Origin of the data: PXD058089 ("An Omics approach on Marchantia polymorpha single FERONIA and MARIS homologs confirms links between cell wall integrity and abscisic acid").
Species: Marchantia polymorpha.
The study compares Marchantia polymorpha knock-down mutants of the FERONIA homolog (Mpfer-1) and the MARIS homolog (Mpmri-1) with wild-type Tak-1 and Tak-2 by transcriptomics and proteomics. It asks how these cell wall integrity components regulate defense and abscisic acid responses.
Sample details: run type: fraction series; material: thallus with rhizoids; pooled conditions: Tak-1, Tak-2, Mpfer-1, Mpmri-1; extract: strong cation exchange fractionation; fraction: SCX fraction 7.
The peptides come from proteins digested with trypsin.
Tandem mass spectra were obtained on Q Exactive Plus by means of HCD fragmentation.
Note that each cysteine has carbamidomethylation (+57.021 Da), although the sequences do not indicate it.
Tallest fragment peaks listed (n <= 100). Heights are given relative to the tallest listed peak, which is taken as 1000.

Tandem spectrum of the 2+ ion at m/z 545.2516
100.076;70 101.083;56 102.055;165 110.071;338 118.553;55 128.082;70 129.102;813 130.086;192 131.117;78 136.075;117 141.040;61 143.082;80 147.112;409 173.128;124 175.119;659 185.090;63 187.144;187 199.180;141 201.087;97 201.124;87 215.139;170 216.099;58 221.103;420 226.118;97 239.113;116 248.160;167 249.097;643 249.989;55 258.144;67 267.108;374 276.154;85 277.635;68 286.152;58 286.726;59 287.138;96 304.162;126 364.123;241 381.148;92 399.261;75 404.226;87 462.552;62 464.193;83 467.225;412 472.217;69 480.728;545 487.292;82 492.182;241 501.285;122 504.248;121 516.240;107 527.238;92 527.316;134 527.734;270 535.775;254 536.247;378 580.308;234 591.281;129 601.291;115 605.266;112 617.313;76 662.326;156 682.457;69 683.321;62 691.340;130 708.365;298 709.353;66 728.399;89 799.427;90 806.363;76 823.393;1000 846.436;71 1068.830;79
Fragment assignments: 175.119 -> y1 +R, 304.162 -> y2 +E, 467.225 -> y3 +Y, 580.308 -> y4 +I, 708.365 -> y5 +Q, 823.393 -> y6 +D, 480.728 -> y7^2+ +H, 267.108 -> b2 +EH, 286.152 -> y2-H2O, 287.138 -> y2-NH3, 691.340 -> y5-NH3, 806.363 -> y6-NH3, 472.217 -> y7-NH3^2+, 249.097 -> b2-H2O, 364.123 -> b3-H2O, 492.182 -> b4-H2O, 605.266 -> b5-H2O, 102.055 -> a1, 239.113 -> a2, 536.247 -> prec-H2O^2+, 381.148 -> int. HDQ, 110.071 -> H immonium, 136.075 -> Y immonium
Candidates, best first:
* EHDQIYER - very high, 99%
Modifications: none | Chemical formula: C46H68N14O17 | Calculated monoisotopic mass: 1088.4887 Da | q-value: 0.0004 | Protein: THO complex subunit 2 (Mp_1g20320, A0AAF6AS82) | Location: 1950-1957 | Organism: Marchantia polymorpha | Order not fixed by the main ion series: none